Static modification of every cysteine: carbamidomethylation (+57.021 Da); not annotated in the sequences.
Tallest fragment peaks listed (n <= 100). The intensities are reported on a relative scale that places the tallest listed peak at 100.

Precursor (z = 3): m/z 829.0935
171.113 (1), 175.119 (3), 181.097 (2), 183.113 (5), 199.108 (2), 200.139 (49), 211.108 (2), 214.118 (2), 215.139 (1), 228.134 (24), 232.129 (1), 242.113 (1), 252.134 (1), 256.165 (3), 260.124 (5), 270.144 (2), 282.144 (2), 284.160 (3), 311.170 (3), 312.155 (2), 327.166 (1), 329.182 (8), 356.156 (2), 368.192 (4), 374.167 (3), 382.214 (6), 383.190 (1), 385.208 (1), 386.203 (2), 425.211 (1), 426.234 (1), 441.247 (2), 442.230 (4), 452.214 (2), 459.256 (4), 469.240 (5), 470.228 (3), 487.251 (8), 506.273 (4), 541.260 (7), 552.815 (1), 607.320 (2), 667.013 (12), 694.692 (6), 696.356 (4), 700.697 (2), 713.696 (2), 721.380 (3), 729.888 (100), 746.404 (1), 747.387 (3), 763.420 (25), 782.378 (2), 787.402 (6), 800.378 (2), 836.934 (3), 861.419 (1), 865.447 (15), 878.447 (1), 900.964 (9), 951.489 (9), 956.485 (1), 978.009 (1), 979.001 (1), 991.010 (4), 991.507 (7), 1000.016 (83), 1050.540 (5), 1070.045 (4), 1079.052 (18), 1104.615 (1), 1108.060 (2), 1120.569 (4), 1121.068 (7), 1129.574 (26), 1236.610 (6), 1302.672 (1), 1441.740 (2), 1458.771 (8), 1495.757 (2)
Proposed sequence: NITGTPTAGVDPQELIDTRPYAR (60%) or NITGTPTAGVDPQELLDTRPYAR (35%)
These differ only by I and L, which have the same mass.
Neutral mass: 2484.259 Da
Fragment annotation for the first candidate:
internal TP-CO 171.113
y1 175.119
internal TP-H2O 181.097
internal TP 199.108
a2 200.139
b2-NH3 211.108
internal IT 215.139
b2 228.134
internal TGT-H2O 242.113
internal PTA-H2O 252.134
internal TGT 260.124
internal PTA 270.144
b3-H2O 311.170
b3-NH3 312.155
internal PTAG 327.166
b3 329.182
b4-H2O 368.192
y6++ 382.214
b4 386.203
internal PTAGV 426.234
a5 459.256
b5-H2O 469.240
b5-NH3 470.228
b5 487.251
y4 506.273
internal PTAGVD 541.260
y9++ 552.815
internal PQELID 696.356
y12-NH3++ 721.380
y12++ 729.888
y6 763.420
y13++ 787.402
y14++ 836.934
y7-NH3 861.419
y15++ 865.447
y7 878.447
y16++ 900.964
y17++ 951.489
y18-H2O++ 991.010
y18-NH3++ 991.507
y18++ 1000.016
y19++ 1050.540
y20-H2O++ 1070.045
y20++ 1079.052
y9 1104.615
b21++ 1120.569
y21-NH3++ 1121.068
y21++ 1129.574
y12-NH3 1441.740
y12 1458.771

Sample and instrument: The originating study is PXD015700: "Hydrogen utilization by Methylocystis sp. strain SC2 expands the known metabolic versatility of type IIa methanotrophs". Species: Methylocystis hydrogenophila. Sample details: strain: SC2; material: cells. Proteins were proteolysed with trypsin. The peptides were measured on Q Exactive.